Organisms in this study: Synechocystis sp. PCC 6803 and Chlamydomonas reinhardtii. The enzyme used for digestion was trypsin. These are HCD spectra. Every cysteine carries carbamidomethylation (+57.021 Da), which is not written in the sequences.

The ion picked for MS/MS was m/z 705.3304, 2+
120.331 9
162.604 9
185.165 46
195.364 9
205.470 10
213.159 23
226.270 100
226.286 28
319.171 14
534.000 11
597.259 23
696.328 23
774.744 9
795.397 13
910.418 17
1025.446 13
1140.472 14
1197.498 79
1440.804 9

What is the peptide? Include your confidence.
LVGDDDVVYDSGR (0.99)

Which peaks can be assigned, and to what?
319.171 = y3, 597.259 = y5, 696.328 = y6, 795.397 = y7, 910.418 = y8, 1025.446 = y9, 1140.472 = y10, 1197.498 = y11, 213.159 = b2, 185.165 = a2

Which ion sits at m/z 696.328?
The peak at m/z 696.328 comes from y6, that is, the last 6 residues (VYDSGR), charge 1+.

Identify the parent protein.
Iron-sulfur cluster biosynthesis family (CHLRE_07g338350v5, A0A2K3DKE5, Chlamydomonas reinhardtii), residues 569 to 581.

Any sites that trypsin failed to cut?
None.